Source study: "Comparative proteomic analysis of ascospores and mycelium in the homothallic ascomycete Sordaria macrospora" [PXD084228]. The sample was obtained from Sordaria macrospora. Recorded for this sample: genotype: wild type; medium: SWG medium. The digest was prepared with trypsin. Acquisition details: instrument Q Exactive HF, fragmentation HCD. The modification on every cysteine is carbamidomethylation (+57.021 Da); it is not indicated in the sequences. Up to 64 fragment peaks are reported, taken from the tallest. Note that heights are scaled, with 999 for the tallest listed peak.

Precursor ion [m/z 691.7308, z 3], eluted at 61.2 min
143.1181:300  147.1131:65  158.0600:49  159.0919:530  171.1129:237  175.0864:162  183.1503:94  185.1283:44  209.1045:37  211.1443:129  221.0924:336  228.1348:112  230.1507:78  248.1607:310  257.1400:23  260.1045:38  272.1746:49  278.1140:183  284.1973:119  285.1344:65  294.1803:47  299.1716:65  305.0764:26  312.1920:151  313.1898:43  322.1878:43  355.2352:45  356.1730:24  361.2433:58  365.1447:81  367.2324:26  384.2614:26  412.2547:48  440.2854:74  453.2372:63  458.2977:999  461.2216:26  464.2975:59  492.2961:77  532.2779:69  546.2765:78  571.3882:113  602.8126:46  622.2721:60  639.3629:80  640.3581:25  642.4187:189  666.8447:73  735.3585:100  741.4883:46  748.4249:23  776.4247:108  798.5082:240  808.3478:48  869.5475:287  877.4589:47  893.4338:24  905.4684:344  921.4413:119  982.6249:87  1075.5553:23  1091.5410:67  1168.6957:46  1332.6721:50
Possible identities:
#1 AVIAHFHEWLAGVALPLTK (99%)
Mods: none; Elemental formula: C100H153N25O23; Theoretical neutral mass: 2072.1571 Da; Backbone bonds with an ion: 17 of 18; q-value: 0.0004; Organism: Sordaria macrospora; Stretches of unproven order: A1-V2
Fragment ions: a2+ 143.12, y1+ 147.11, imm(W) 159.09, b2+ 171.11, int(LP-CO) 183.15, int(IA) 185.13, int(AH) 209.10, int(LP) 211.14, int(AGV) 228.13, y2-H2O+ 230.15, y2+ 248.16, int(HF-CO) 257.14, b3+ 284.20, int(HF) 285.13, int(PLT-H2O) 294.18, int(AGVA) 299.17, int(PLT) 312.19, int(IAH) 322.19, b4+ 355.24, int(AHF) 356.17, y3+ 361.24, y4-H2O+ 440.29, b8++ 453.24, y4+ 458.30, a5+ 464.30, b5+ 492.30, b9++ 546.28, y5+ 571.39, b10++ 602.81, b6+ 639.36, y6+ 642.42, b12++ 666.84, y7+ 741.49, a7+ 748.42, b7+ 776.42, y8+ 798.51, y9+ 869.55, b8+ 905.47, y10+ 982.62, b9+ 1091.54, y11+ 1168.70, b12+ 1332.67